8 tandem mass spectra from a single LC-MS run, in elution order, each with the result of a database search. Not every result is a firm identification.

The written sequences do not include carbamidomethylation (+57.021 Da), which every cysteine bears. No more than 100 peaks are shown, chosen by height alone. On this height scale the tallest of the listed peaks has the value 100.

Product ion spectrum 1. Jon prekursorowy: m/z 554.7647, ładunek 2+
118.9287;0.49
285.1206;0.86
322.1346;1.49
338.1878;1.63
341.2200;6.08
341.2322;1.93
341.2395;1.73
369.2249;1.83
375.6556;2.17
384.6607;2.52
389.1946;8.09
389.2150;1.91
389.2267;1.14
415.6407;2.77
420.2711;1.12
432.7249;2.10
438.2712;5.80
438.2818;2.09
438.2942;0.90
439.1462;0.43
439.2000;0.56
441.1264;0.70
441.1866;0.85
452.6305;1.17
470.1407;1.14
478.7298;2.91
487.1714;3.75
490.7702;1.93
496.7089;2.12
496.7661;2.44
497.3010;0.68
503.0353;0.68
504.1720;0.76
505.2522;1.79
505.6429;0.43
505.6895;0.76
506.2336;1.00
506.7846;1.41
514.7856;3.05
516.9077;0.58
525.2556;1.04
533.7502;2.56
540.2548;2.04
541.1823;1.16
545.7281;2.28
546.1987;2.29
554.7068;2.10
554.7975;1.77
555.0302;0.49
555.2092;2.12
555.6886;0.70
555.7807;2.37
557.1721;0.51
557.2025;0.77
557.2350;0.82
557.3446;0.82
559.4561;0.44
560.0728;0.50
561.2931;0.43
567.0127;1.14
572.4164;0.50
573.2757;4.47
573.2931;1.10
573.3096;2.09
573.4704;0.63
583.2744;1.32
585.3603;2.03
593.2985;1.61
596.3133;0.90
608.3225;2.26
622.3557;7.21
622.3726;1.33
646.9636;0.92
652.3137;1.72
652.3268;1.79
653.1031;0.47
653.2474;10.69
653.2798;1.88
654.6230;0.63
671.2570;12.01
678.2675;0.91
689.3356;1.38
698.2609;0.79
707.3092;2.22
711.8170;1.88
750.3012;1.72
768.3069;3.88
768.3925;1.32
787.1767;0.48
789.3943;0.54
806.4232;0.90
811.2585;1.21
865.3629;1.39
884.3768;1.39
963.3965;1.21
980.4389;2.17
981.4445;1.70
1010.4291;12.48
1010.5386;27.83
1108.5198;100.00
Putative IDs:
1) RYS[+79.9663]PSPPPK	0.98
Matched peaks:
341.22	y3
375.66	b6-H2O++
384.66	b6++
389.19	b3-H3PO4
432.72	b8-H3PO4++
438.27	y4
470.14	b3-NH3
487.17	b3
573.28	b5-H3PO4
622.36	y6
653.25	b5-H2O
671.26	b5
750.30	b6-H2O
768.31	b6
865.36	b7
1108.52	p

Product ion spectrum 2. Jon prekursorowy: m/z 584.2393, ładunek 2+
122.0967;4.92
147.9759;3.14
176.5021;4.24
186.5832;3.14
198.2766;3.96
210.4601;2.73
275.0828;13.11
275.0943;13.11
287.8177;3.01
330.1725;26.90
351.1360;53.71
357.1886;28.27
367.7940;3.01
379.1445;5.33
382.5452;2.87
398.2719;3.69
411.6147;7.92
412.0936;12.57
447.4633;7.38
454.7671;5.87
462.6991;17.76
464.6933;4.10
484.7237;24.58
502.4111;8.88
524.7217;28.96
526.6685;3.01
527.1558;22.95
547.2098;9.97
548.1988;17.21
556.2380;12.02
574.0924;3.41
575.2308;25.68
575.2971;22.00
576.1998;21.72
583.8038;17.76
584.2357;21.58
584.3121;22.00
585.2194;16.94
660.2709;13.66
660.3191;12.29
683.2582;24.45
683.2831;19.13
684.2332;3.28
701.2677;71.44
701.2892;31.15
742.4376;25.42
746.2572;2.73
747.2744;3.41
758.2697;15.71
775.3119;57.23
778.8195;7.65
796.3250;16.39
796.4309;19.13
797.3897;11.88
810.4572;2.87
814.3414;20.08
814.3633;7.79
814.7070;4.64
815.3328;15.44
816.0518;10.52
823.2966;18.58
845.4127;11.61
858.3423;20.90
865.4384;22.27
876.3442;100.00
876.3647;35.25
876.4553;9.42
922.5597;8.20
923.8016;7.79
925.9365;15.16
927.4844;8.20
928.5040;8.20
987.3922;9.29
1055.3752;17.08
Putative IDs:
1) YQTDLY[+79.9663]ER	0.65
Matched peaks:
379.14	y5-H2O++
575.23	p-H2O++
584.24	p++
660.27	y4
758.27	y5-NH3
775.31	y5
858.34	y6-H2O
876.34	y6
987.39	y7-NH3

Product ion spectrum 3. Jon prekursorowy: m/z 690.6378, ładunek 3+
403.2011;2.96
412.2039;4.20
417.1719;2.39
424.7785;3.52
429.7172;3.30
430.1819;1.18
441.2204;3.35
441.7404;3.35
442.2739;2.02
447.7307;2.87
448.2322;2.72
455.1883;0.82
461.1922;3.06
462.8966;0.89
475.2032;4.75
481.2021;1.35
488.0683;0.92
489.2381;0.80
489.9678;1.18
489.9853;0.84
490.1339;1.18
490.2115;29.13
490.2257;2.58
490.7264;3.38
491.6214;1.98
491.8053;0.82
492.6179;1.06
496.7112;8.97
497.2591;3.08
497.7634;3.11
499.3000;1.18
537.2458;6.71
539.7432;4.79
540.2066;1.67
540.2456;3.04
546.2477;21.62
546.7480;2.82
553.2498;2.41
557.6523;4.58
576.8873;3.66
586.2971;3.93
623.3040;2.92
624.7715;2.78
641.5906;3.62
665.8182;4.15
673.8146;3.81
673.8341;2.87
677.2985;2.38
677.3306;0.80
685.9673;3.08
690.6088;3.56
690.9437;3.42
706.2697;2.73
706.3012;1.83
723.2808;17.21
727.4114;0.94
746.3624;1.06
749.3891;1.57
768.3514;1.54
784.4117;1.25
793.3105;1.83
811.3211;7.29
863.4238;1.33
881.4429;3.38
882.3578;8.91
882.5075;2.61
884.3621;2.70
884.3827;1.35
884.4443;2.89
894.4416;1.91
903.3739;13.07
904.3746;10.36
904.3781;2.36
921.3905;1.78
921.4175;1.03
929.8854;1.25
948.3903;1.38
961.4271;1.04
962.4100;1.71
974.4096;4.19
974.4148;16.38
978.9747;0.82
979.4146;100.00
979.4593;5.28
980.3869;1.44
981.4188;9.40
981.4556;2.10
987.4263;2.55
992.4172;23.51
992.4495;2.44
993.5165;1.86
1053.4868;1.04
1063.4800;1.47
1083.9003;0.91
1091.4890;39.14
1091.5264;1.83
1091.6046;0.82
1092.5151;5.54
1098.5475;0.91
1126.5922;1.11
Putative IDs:
1) RSSQPS[+79.9663]PTAVPASDS[+79.9663]PPTK	0.40
2) RSS[+79.9663]QPSPTAVPASDS[+79.9663]PPTK	0.25
3) RS[+79.9663]SQPSPTAVPASDS[+79.9663]PPTK	0.20
The doubt is over which residue is modified.
Matched peaks under the best match:
412.20	b8-H3PO4++
441.22	b4-H2O
442.27	y4
447.73	b9-H3PO4++
448.23	b9-H3PO4++ 13C
461.19	b8++
481.20	y9-H2O++
490.21	y9++
496.71	b9++
497.26	b10-H3PO4++
497.76	b10-H3PO4++ 13C
537.25	b10-H2O++
539.74	y10++
540.25	y10++ 13C
546.25	b10++
546.75	b10++ 13C
673.81	b13++
723.28	b6
793.31	y7-H2O
811.32	y7
881.44	y9-H3PO4
882.36	y8
894.44	b9-H3PO4
903.37	b8-H2O
904.37	b8-H2O 13C
904.38	b8-H2O 13C
921.39	b8
948.39	y18-H2O++
962.41	b18++
974.41	b9-H2O
979.41	y9
992.42	b9
993.52	b10-H3PO4
1091.49	b10

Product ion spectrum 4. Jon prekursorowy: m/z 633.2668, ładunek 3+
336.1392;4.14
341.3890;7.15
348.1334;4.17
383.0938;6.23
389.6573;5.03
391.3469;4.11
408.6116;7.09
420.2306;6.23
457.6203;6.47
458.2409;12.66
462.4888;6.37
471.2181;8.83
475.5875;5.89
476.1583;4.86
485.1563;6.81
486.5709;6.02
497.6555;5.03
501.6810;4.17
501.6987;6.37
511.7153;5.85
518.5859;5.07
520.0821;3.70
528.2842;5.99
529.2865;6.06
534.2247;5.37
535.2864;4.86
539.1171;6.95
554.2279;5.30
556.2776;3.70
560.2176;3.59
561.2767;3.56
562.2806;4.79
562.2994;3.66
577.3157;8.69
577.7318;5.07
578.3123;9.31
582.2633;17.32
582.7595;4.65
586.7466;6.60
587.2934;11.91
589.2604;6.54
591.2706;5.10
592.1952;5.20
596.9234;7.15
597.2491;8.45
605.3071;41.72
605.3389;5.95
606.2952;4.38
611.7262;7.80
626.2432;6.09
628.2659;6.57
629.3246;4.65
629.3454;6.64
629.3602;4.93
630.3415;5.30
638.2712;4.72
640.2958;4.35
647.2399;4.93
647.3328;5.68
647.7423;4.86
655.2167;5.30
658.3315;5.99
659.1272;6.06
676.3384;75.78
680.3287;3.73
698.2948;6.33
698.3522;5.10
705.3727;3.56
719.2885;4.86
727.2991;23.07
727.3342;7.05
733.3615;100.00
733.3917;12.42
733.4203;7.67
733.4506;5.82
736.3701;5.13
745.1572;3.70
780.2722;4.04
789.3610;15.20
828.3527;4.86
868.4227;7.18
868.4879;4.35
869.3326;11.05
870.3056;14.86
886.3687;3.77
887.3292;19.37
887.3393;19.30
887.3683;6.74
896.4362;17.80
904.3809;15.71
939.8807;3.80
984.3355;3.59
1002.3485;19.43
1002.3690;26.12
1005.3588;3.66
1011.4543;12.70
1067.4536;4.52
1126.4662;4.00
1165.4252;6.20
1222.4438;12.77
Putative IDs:
1) RAETFAGYDCTNS[+79.9663]PTK	0.80
2) RAETFAGYDCTNSPT[+79.9663]K	0.15
The doubt is over which residue is modified.
Matched peaks under the best match:
383.09	TNS[+79.9663] internal
458.24	b4
501.68	y8++
528.28	y5-H3PO4
534.22	y9-H3PO4++
577.73	b10-NH3++
587.29	b5-H2O
605.31	b5
611.73	y10++
626.24	y5
628.27	b11-NH3++
629.32	y6-H3PO4
647.24	y11++
647.74	y11++ 13C
658.33	b6-H2O
676.34	b6
727.30	y6
733.36	b7
789.36	y7-H3PO4
869.33	y7-H2O
870.31	y7-NH3
887.33	y7
896.44	b8
904.38	y8-H3PO4
984.34	y8-H2O
1002.37	y8
1011.45	b9
1067.45	y9-H3PO4
1165.43	y9
1222.44	y10

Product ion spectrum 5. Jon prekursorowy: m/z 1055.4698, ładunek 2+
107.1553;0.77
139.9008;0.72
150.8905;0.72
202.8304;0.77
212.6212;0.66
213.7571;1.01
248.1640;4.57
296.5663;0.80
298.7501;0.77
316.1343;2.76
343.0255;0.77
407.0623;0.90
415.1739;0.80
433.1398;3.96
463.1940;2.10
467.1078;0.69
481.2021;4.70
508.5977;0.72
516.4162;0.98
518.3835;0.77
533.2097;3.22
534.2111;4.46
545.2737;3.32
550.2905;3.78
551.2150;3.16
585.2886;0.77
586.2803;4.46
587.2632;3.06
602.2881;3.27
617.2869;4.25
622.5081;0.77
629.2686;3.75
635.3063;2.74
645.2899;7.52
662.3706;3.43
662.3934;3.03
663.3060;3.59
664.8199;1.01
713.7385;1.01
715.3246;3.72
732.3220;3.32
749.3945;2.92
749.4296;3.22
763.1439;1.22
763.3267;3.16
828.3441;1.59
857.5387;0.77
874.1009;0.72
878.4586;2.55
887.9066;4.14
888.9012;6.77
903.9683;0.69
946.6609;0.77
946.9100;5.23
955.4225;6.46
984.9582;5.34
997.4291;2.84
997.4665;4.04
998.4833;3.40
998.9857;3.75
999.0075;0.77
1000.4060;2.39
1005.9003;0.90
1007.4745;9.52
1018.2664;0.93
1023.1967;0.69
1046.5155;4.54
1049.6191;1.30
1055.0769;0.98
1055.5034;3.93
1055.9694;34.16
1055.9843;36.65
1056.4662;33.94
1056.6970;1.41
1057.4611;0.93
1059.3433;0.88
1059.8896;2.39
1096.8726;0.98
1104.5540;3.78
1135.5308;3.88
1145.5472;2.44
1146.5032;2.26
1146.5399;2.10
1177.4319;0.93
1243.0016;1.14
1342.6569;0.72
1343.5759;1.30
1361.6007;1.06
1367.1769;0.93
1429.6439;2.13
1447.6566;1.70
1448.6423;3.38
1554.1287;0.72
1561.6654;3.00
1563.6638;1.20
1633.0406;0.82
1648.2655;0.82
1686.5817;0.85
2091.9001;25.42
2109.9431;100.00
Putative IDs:
1) TTMESISNTSTQS[+79.9663]LTAETK	0.25
2) TTMESISNTS[+79.9663]TQSLTAETK	0.20
3) TTMESISNT[+79.9663]STQSLTAETK	0.15
4) TTMESISNTST[+79.9663]QSLTAETK	0.10
The doubt is over which residue is modified.
Matched peaks under the best match:
248.16	y2
316.13	b3-H2O
463.19	b4
645.29	b6-H2O
662.37	y6
663.31	b6
715.32	y13-H2O++
732.32	b7-H2O
888.90	y16++
1135.53	b11-H2O
1343.58	y12-NH3
1429.64	y13-H2O
1447.66	y13
1561.67	b14
2109.94	p

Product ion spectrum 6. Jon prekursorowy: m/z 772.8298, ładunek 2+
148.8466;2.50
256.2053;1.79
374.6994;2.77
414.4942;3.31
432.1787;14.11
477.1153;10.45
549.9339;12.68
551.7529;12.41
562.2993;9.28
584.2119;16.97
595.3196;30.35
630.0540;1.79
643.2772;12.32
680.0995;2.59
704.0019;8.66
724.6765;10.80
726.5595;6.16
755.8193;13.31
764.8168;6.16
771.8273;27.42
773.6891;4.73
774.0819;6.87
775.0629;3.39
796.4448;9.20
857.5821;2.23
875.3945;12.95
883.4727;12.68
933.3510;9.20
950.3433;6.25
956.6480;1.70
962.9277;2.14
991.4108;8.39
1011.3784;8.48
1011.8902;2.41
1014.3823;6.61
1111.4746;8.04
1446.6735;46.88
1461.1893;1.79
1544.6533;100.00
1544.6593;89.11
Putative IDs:
1) DHGSWSLS[+79.9663]PPPER	0.30
2) DHGS[+79.9663]WSLSPPPER	0.25
3) DHGSWS[+79.9663]LSPPPER	0.05
The doubt is over which residue is modified.
Matched peaks under the best match:
595.32	y5
875.39	y7
950.34	b8
1544.65	p

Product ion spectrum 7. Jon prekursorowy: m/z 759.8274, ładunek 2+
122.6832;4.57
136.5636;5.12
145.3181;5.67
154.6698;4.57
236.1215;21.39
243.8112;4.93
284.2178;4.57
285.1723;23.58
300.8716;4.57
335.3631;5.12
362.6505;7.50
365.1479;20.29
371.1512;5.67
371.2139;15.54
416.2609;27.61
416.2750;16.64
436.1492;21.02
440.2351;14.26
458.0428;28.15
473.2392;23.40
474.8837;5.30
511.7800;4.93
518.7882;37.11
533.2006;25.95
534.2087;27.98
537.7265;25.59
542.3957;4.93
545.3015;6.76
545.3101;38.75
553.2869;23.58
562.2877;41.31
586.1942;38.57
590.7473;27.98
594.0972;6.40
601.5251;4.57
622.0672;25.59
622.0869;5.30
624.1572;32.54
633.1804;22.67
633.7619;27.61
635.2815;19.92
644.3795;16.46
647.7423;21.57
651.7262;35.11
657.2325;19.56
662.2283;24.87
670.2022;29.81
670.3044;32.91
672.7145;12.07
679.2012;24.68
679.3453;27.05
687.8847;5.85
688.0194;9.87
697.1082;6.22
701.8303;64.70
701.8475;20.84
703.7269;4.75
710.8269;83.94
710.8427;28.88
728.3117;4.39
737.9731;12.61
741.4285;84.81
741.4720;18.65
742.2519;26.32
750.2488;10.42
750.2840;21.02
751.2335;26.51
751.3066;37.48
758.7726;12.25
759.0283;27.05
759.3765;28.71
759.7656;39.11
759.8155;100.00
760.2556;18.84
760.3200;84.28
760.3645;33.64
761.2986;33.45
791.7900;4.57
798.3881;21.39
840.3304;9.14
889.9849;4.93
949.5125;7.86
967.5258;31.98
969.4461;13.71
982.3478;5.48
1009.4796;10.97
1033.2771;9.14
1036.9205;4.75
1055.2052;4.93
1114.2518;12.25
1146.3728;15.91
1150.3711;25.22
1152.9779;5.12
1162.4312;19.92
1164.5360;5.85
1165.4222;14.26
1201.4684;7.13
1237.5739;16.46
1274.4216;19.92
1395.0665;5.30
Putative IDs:
1) [-17.0265]-QEGSS[+79.9663]PEPVEGLAR	0.80
2) [-17.0265]-QEGS[+79.9663]SPEPVEGLAR	0.10
The doubt is over which residue is modified.
Matched peaks under the best match:
371.21	y7++
416.26	y4
545.30	y5
562.29	y11-H3PO4++
644.38	y6
710.84	p-H3PO4++
741.43	y7
751.31	p-NH3++
949.51	y9-H2O
967.53	y9

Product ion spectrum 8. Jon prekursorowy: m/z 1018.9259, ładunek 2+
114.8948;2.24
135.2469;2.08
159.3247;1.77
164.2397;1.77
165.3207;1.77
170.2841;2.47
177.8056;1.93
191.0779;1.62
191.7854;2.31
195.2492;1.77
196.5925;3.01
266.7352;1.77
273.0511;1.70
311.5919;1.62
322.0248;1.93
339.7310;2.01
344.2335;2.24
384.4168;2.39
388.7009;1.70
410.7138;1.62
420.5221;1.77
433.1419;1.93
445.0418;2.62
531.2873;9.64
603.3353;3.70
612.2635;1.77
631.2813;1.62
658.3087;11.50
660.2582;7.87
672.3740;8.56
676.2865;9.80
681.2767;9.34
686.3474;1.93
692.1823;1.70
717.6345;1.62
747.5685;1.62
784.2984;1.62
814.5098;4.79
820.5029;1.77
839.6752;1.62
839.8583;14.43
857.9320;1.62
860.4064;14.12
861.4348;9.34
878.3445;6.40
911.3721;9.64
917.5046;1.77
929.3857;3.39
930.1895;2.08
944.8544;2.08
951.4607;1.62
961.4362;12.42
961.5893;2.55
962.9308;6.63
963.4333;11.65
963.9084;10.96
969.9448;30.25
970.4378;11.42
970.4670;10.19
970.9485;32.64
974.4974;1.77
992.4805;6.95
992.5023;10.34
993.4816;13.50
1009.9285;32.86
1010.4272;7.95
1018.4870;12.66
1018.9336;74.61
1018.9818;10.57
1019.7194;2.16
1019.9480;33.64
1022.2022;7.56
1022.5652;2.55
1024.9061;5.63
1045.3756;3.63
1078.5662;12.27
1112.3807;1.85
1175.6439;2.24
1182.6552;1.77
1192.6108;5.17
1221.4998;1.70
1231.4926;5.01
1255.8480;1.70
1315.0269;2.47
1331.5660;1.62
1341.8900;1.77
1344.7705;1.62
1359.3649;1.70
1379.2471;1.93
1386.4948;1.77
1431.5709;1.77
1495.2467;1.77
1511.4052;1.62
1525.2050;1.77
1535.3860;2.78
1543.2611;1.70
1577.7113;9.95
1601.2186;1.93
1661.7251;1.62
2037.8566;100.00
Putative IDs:
1) S[+79.9663]STEGSESSIMGNSIDTVR	0.30
2) SSTEGSES[+79.9663]SIMGNSIDTVR	0.25
3) SSTEGS[+79.9663]ESSIMGNSIDTVR	0.20
The doubt is over which residue is modified.
Matched peaks under the best match:
603.34	y5
660.26	b7-H3PO4
672.37	y6-H2O
861.43	y8
969.94	p-H3PO4++
970.44	p-H3PO4++ 13C
992.48	y9
1009.93	p-H2O++
1010.43	p-H2O++ 13C
1045.38	b10
1192.61	y11

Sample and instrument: Origin (species): Homo sapiens. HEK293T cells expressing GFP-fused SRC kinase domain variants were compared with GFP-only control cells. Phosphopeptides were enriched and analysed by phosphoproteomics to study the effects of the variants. The sample: strain: HEK293T; material: cell lysate; extract: TiO2 phosphopeptide enrichment. Cleavage enzyme: trypsin.